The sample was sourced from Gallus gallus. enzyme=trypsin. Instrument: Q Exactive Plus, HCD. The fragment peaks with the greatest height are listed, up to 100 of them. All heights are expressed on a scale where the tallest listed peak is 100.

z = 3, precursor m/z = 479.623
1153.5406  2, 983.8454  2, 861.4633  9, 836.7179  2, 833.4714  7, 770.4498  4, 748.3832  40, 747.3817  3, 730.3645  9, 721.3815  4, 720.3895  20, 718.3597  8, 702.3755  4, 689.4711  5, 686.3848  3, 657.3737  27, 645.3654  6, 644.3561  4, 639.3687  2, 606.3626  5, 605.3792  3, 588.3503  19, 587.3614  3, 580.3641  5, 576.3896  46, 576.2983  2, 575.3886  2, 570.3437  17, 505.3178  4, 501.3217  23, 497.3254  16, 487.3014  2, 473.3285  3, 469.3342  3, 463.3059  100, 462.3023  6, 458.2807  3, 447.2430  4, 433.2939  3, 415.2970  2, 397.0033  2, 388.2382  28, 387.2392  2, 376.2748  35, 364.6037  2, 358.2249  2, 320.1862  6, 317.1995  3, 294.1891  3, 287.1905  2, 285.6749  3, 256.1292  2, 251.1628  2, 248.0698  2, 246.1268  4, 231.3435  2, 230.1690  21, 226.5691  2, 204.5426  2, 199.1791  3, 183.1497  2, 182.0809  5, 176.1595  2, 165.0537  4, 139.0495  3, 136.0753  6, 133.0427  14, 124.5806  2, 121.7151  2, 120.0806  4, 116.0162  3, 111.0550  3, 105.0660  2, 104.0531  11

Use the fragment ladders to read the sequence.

The uncharged mass of the precursor at m/z 479.623 (3+) is 1435.847 Da.

Start at 19.018 (water plus a proton) and follow the y series from the C-terminus:
y1 376.2748: +357.2570 = K(+229.16)
y2 463.3059: +87.0311 = S
y3 576.3896: +113.0837 = L/I
y4 689.4711: +113.0815 = L/I
Gap between the last y ion and the whole peptide (MH+): 747.38 = an unresolved gap

In the b series, reading runs from the N-terminus and begins at a proton (1.007):
b1 317.1995: +316.1922 = S with the terminal +229.16
b2 388.2382: +71.0387 = A
b3 501.3217: +113.0835 = L/I
b4 588.3503: +87.0286 = S
b5 748.3832: +160.0329 = C(+57.02)
b6 861.4633: +113.0801 = L/I
Subtracting water and the last b ion from MH+: 557.38 = an unresolved gap

The peptide that matches is [TMT6plex]-SALSC[Carbamidomethyl]IISK[TMT6plex], with a calculated mass of 1435.847 Da. Telling L from I takes more than these masses.

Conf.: high
Peak annotations: 133.0427 is imm(C(cam)) | 230.1690 is cleaved tag | 248.0698 is int(SC[Carbamidomethyl]) | 317.1995 is b1 | 376.2748 is y1 | 388.2382 is b2 | 463.3059 is y2 | 473.3285 is a3 | 501.3217 is b3 | 570.3437 is b4-H2O | 576.3896 is y3 | 588.3503 is b4 | 689.4711 is y4 | 720.3895 is a5 | 748.3832 is b5 | 833.4714 is a6 | 861.4633 is b6